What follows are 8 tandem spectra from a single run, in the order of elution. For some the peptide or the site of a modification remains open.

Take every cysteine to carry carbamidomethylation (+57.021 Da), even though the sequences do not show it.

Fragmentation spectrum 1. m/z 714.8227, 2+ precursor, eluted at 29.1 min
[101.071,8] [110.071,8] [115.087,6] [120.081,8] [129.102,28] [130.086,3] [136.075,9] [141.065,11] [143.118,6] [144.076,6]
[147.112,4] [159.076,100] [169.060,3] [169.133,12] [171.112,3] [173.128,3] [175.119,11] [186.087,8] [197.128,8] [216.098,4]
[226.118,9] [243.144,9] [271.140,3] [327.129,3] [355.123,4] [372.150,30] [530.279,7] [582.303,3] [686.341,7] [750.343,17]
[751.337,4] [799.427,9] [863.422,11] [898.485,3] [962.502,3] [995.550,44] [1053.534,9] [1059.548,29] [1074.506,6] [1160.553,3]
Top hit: unknown
Neutral mass: 1427.631 Da

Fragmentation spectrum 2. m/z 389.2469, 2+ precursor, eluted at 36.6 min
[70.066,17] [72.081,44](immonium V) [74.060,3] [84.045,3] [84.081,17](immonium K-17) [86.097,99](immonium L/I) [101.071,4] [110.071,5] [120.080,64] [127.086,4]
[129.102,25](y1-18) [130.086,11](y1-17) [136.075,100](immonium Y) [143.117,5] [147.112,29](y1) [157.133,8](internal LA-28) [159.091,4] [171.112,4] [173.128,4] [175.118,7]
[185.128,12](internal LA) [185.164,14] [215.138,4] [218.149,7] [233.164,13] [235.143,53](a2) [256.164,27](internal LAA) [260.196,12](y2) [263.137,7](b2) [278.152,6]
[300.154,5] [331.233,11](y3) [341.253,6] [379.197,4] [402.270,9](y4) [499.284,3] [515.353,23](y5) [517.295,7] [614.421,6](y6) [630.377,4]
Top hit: YVLAALK
Reliability: very high
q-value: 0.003
Neutral mass: 776.479 Da

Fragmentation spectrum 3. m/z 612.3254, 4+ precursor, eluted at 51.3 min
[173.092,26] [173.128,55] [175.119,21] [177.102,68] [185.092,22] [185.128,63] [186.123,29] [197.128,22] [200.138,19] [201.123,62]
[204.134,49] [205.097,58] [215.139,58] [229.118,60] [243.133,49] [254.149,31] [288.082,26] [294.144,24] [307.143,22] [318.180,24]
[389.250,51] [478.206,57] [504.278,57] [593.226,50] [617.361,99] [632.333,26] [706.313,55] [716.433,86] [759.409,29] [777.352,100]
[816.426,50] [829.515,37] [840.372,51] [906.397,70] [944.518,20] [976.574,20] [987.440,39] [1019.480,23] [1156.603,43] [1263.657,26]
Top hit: none found
Neutral mass: 2445.272 Da
A peptide near this m/z would explain some peaks: GFLEALDGNCK/2 at m/z 612.29, with b2 205.097, y2 307.143, b3 318.180, y4 478.206, y7 777.352, y8 906.397, y9 1019.480

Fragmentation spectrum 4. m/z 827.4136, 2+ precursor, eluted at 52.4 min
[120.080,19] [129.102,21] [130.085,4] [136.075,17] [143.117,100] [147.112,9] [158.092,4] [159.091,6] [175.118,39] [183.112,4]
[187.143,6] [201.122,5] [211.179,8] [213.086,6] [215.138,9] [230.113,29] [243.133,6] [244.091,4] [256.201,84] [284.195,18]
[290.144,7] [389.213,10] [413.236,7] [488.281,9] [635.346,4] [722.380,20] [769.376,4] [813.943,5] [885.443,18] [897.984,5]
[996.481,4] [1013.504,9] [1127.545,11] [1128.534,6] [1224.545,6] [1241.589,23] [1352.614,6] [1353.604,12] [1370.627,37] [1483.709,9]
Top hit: unknown
Neutral mass: 1652.813 Da

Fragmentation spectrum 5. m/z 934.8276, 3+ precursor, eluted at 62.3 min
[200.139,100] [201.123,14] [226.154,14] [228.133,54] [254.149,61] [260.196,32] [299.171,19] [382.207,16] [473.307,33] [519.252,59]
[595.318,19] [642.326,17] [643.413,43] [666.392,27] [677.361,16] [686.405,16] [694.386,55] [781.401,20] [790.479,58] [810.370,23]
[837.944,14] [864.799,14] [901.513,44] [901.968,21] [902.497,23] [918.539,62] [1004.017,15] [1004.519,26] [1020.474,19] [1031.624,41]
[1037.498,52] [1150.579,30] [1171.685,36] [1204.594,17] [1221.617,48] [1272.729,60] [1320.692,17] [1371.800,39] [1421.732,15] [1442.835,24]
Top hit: not identified
Neutral mass: 2801.461 Da

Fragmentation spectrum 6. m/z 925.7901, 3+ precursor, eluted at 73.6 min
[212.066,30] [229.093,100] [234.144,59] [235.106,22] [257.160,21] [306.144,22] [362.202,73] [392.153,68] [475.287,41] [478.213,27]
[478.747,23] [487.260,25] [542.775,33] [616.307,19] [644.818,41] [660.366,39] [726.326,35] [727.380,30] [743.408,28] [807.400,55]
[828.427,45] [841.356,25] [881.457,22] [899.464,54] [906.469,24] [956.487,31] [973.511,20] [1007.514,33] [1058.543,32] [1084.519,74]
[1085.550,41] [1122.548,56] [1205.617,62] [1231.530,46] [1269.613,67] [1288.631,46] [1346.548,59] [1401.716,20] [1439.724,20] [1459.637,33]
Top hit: not identified
Neutral mass: 2774.348 Da
A peptide near this m/z would explain some peaks: NNYLDFGWDTFSEDK/2 at m/z 925.90, with b2 229.093, b3 392.153, y4 478.213, y6 726.326, y7 841.356, y10 1231.530, y11 1346.548, y12 1459.637

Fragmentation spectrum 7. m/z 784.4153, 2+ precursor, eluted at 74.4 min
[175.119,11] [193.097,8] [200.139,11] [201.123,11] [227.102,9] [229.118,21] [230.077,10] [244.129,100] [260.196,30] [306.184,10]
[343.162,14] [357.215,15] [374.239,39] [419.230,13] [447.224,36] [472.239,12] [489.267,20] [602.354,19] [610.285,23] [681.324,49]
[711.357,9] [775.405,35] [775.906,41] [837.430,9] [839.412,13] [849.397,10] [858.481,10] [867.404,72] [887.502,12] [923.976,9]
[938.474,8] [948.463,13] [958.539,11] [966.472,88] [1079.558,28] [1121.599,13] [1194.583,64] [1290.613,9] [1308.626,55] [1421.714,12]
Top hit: not identified
Neutral mass: 1566.816 Da

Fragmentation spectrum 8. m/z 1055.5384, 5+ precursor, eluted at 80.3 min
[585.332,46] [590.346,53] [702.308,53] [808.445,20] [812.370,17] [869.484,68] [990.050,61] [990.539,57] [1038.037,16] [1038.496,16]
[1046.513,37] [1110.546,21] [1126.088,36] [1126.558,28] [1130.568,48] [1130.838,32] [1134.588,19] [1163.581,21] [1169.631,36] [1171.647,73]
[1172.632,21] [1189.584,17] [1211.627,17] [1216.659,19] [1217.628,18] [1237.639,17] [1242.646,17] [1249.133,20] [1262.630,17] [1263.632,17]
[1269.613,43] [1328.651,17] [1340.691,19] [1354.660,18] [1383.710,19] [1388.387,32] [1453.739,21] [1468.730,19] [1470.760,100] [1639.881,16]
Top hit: unassigned
Neutral mass: 5272.656 Da

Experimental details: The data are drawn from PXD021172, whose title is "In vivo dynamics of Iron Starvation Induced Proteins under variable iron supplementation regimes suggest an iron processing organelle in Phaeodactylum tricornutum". The sample is from Phaeodactylum tricornutum. Recorded for this sample: material: cells. The digest was prepared with trypsin. These spectra were measured on Q Exactive Plus.